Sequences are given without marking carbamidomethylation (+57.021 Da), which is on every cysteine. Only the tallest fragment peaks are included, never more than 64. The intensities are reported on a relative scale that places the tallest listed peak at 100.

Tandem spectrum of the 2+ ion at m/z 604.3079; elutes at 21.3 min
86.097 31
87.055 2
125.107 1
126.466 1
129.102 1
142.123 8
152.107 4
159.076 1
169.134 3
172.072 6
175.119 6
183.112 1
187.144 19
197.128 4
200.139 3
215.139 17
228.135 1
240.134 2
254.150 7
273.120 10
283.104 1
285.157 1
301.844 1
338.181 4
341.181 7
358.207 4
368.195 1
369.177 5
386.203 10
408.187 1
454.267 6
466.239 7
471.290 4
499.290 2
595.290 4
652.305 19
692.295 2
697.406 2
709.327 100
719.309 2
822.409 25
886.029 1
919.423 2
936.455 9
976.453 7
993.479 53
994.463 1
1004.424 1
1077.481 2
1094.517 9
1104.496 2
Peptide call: LTGNLGGEQYR - near certain
Monoisotopic mass: 1206.5993 Da
Precursor mass error: +1.6 ppm
Matched intensity: 88%
Cleavages seen: 10 of 10
Residues the ladder does not order: none
Fragment assignments:
86.097 31 immonium L/I
87.055 2 immonium N
125.107 1 unknown
126.466 1 unknown
129.102 1 unknown
142.123 8 unknown
152.107 4 unknown
159.076 1 internal-TG
169.134 3 unknown
172.072 6 internal-GN
175.119 6 y1
183.112 1 unknown
187.144 19 a2
197.128 4 b2-H2O
200.139 3 internal-NL-CO
215.139 17 b2
228.135 1 internal-NL
240.134 2 unknown
254.150 7 b3-H2O
273.120 10 internal-TGN
283.104 1 unknown
285.157 1 internal-GNL
301.844 1 unknown
338.181 4 y2
341.181 7 unknown
358.207 4 a4
368.195 1 b4-H2O
369.177 5 b4-NH3
386.203 10 b4
408.187 1 unknown
454.267 6 unknown
466.239 7 y3
471.290 4 a5
499.290 2 b5
595.290 4 y4
652.305 19 y5
692.295 2 y6-NH3
697.406 2 unknown
709.327 100 y6
719.309 2 unknown
822.409 25 y7
886.029 1 unknown
919.423 2 y8-NH3
936.455 9 y8
976.453 7 y9-NH3
993.479 53 y9
994.463 1 unknown
1004.424 1 unknown
1077.481 2 unknown
1094.517 9 y10
1104.496 2 unknown

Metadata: The sample comes from Sordaria macrospora. Recorded for this sample: strain: R19027 (wild type); genotype: wild type; genome: PRJNA391581; material: mycelium; time: 7 days; medium: BMM liquid medium; method: trypsin digestion, pH 8. Proteolysis was carried out with trypsin.